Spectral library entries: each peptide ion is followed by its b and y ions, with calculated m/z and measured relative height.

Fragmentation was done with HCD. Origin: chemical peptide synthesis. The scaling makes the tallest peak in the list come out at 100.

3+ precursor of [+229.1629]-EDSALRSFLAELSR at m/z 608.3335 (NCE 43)
175.119 100 = y1
262.151 12 = y2
359.213 19 = b1
375.235 52 = y3
451.251 21 = b6^2
474.240 62 = b2
494.767 7 = b7^2
504.278 16 = y4
539.804 5 = y9^2
561.272 33 = b3
568.301 21 = b8^2
575.315 59 = y5
596.346 5 = y10^2
624.843 29 = b9^2
631.864 4 = y11^2
632.309 75 = b4
660.361 40 = b10^2
675.380 54 = y12^2
688.399 35 = y6
724.883 72 = b11^2
732.894 15 = y13^2
745.393 20 = b5
781.425 9 = b12^2
824.941 12 = b13^2
835.467 32 = y7
922.499 37 = y8
1448.758 4 = b11

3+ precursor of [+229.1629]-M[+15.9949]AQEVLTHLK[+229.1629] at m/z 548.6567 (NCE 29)
313.713 83 = y3^2
364.237 52 = y4^2
376.276 76 = y1
420.779 25 = y5^2
448.243 5 = b2
470.313 21 = y6^2
489.360 100 = y2
576.301 7 = b3
578.305 35 = b8^2
626.419 66 = y3
634.382 5 = y9^2
634.847 25 = b9^2
705.344 50 = b4
727.466 51 = y4
804.412 47 = b5
840.550 15 = y5
917.496 28 = b6
1018.544 28 = b7

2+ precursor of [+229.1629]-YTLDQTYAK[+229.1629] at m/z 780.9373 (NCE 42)
376.276 65 = y1
393.234 85 = b1
447.313 52 = y2
494.281 62 = b2
607.365 21 = b3
610.376 33 = y3
711.424 25 = y4
722.392 100 = b4
839.482 23 = y5
850.451 26 = b5
951.498 16 = b6
954.509 12 = y6
1067.593 5 = y7
1114.562 6 = b7
1168.641 6 = y8
1185.599 4 = b8

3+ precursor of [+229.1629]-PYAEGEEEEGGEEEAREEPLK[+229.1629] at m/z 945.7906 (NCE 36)
293.710 7 = y3^2
376.276 70 = y1
489.360 9 = y2
490.286 48 = b2
536.322 71 = y7^2
561.323 38 = b3
586.413 100 = y3
600.843 23 = y8^2
665.364 32 = y9^2
690.366 58 = b4
715.455 26 = y4
747.387 12 = b5
758.396 9 = y11^2
786.907 44 = y12^2
844.498 23 = y5
851.428 33 = y13^2
876.430 38 = b6
915.950 14 = y14^2
980.471 18 = y15^2
996.437 8 = b16^2
1005.473 29 = b7
1071.636 9 = y7
1073.503 43 = y17^2
1125.480 21 = b18^2
1134.515 35 = b8
1138.024 15 = y18^2
1173.543 21 = y19^2
1230.548 7 = b20^2
1263.558 27 = b9
1320.579 11 = b10
1329.721 5 = y9
1506.643 7 = b12
1572.807 9 = y12

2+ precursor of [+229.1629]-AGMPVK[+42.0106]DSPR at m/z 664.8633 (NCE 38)
175.119 28 = y1
272.172 17 = y2
301.207 22 = b1
358.229 27 = b2
359.204 100 = y3
420.732 2 = y7^2
428.252 2 = b6^2
474.231 5 = y4
489.269 58 = b3
586.322 5 = b4
644.336 7 = y5
685.390 21 = b5
743.405 3 = y6
840.457 25 = y7
855.496 9 = b6
970.523 34 = b7
1028.519 14 = y9
1057.555 8 = b8

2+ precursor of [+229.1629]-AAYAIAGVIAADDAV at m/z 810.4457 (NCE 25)
189.123 6 = y2
561.251 15 = y6
674.336 14 = y7
719.429 29 = b5
790.466 22 = b6
847.488 46 = b7
946.556 100 = b8
1059.640 52 = b9
1130.677 23 = b10
1431.768 8 = b13

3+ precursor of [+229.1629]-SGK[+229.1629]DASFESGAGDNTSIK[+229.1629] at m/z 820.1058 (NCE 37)
317.202 11 = b1
366.244 4 = b3^2
374.224 4 = b2
376.276 95 = y1
423.758 100 = b4^2
459.276 11 = b5^2
489.360 30 = y2
502.792 29 = b6^2
576.327 11 = b7^2
640.848 56 = b8^2
677.440 26 = y4
684.364 25 = b9^2
712.875 34 = b10^2
748.393 23 = b11^2
776.904 9 = b12^2
791.482 40 = y5
834.417 33 = b13^2
846.509 21 = b4
891.439 21 = b14^2
906.509 9 = y6
917.546 5 = b5
941.963 3 = b15^2
963.531 30 = y7
985.479 7 = b16^2
1004.578 6 = b6
1034.568 10 = y8
1071.558 3 = y17^2
1091.589 15 = y9
1178.621 20 = y10
1280.689 10 = b8
1307.664 9 = y11
1367.721 6 = b9
1424.742 3 = b10
1495.779 3 = b11
1612.802 6 = y14

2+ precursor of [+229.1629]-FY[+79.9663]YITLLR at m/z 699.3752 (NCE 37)
175.119 100 = y1
288.203 19 = y2
377.239 22 = b1
401.287 18 = y3
502.335 18 = y4
615.419 6 = y5
620.268 20 = b2
778.482 9 = y6
783.332 40 = b3
896.416 27 = b4
997.463 17 = b5
1021.512 10 = y7
1110.547 8 = b6
1223.631 16 = b7

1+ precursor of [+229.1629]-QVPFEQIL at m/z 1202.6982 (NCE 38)
358.229 100 = b1
457.297 45 = b2
554.350 2 = b3
701.418 5 = b4
830.461 7 = b5
958.520 4 = b6

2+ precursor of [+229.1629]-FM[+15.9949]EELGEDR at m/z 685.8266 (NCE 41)
175.119 100 = y1
290.146 44 = y2
377.239 27 = b1
419.188 2 = y3
476.210 9 = y4
524.274 4 = b2
589.294 45 = y5
653.317 9 = b3
782.359 6 = b4
847.379 9 = y7
895.443 2 = b5